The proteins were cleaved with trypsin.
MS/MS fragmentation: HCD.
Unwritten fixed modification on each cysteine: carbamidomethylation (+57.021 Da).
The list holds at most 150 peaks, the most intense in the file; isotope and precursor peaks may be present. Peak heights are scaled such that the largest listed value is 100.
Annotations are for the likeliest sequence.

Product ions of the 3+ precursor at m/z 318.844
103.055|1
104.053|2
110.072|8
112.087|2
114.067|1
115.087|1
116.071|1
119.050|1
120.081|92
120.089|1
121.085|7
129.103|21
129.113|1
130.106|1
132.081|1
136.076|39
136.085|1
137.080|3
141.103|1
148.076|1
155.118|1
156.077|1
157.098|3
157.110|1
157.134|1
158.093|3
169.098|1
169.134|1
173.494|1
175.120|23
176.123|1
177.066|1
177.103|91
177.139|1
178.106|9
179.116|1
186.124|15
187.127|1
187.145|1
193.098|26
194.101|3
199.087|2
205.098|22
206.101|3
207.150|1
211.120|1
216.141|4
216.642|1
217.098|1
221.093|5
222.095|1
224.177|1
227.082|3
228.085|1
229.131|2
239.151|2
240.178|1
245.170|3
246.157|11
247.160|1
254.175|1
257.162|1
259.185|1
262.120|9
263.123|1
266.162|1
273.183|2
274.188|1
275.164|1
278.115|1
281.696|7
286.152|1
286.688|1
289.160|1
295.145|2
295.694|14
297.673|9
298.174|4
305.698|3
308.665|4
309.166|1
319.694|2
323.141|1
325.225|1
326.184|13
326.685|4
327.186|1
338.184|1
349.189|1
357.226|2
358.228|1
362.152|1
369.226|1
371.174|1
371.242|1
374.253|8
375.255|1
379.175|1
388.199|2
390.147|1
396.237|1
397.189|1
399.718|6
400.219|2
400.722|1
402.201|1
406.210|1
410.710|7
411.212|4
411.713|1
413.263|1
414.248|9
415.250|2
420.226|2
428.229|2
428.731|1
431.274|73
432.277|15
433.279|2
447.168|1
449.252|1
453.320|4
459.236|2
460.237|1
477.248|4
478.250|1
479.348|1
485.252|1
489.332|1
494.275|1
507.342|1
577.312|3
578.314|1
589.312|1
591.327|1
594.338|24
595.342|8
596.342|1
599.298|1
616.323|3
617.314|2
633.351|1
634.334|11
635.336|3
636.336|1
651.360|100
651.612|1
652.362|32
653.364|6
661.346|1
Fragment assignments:
  175.120 y(1) +R
  246.157 y(2) +A
  374.253 y(3) +K
  431.274 y(4) +G
  216.141 y(4)++
  594.338 y(5) +Y
  297.673 y(5)++
  651.360 y(6) +G
  326.184 y(6)++
  399.718 y(7)++ +F
  428.229 y(8)++ +G
  157.098 b(2) +VG
  157.110 y(1)-H2O
  158.093 y(1)-NH3
  229.131 y(2)-NH3
  357.226 y(3)-NH3
  179.116 y(3)-NH3++
  413.263 y(4)-H2O
  414.248 y(4)-NH3
  577.312 y(5)-NH3
  289.160 y(5)-NH3++
  634.334 y(6)-NH3
  129.103 a(2)
  177.103 int. GF-CO
  186.124 int. GK
  193.098 int. GY-CO
  205.098 int. GF
  221.093 int. GY
  257.162 int. GKA
  262.120 int. GFG
  278.115 int. GYG
  349.189 int. YGK
  406.210 int. GYGK
  420.226 int. YGKA
  112.087 imm. R-NH3
  120.081 imm. F
  129.113 imm. R
  136.076 imm. Y
  121.085 imm. F isotope
  130.106 a(2) isotope
  137.080 imm. Y isotope
  176.123 y(1) isotope
  178.106 int. GF-CO isotope
  187.127 int. GK isotope
  194.101 int. GY-CO isotope
  206.101 int. GF isotope
  216.642 y(4)++ isotope
  222.095 int. GY isotope
  247.160 y(2) isotope
  263.123 int. GFG isotope
  298.174 y(5)++ isotope
  326.685 y(6)++ isotope
  327.186 y(6)++ 2nd isotope
  358.228 y(3)-NH3 isotope
  375.255 y(3) isotope
  400.219 y(7)++ isotope
  400.722 y(7)++ 2nd isotope
  415.250 y(4)-NH3 isotope
  428.731 y(8)++ isotope
  432.277 y(4) isotope
  433.279 y(4) 2nd isotope
  578.314 y(5)-NH3 isotope
  595.342 y(5) isotope
  596.342 y(5) 2nd isotope
  635.336 y(6)-NH3 isotope
  636.336 y(6)-NH3 2nd isotope
  652.362 y(6) isotope
  653.364 y(6) 2nd isotope
Candidate peptides:
1. VGFGYGKAR (confident)
PTMs: none | Theoretical neutral mass: 953.5083 Da | Explained intensity: 85% | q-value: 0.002